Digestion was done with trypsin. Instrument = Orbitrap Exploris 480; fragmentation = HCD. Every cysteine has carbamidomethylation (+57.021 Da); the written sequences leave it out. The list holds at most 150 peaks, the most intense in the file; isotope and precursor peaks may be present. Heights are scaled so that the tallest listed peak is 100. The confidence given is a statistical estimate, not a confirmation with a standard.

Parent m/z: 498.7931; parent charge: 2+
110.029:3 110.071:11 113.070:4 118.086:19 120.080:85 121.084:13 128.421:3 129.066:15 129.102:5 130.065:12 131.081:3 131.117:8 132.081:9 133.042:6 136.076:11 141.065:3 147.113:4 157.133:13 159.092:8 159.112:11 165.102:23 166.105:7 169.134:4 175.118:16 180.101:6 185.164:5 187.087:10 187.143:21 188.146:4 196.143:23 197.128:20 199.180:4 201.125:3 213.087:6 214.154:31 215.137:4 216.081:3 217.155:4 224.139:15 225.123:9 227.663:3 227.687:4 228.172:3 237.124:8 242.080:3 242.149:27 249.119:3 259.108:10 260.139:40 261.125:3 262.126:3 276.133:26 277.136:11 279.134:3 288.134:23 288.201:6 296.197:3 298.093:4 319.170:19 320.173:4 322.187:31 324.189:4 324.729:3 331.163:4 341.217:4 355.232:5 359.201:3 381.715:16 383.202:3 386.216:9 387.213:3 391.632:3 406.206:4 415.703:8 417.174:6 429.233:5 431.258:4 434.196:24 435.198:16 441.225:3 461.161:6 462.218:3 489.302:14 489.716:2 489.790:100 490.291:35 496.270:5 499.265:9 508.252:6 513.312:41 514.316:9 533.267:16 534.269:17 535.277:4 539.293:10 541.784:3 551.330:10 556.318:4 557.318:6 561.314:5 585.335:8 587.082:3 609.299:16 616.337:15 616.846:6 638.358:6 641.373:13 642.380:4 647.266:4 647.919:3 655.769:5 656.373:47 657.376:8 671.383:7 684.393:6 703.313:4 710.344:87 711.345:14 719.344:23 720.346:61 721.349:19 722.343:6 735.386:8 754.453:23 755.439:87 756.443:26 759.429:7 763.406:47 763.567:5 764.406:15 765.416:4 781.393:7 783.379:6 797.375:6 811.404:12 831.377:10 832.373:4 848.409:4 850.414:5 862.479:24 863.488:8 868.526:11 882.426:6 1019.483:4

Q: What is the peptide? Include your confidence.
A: QLVARPDVV
Conf.: near certain, 99%

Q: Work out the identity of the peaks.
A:
118.086: y1
217.155: y2
429.233: y4
585.335: y5
656.373: y6
755.439: y7
868.526: y8
242.149: b2
341.217: b3
638.358: y6-H2O
224.139: b2-H2O
225.123: b2-NH3
324.189: b3-NH3
551.330: b5-NH3
763.406: b7-NH3
381.715: b7-H2O²⁺
862.479: b8-NH3
214.154: a2
489.790: precursor-H2O²⁺
490.291: precursor-H2O²⁺ M+1
657.376: y6 M+1
756.443: y7 M+1
764.406: b7-NH3 M+1
765.416: b7-NH3 M+2
863.488: b8-NH3 M+1

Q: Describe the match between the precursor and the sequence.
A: Computed m/z 498.7955, giving -4.7 ppm error.

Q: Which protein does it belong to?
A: Splicing factor 3B subunit 2 (SF3B2, Q13435), residues 467 to 475.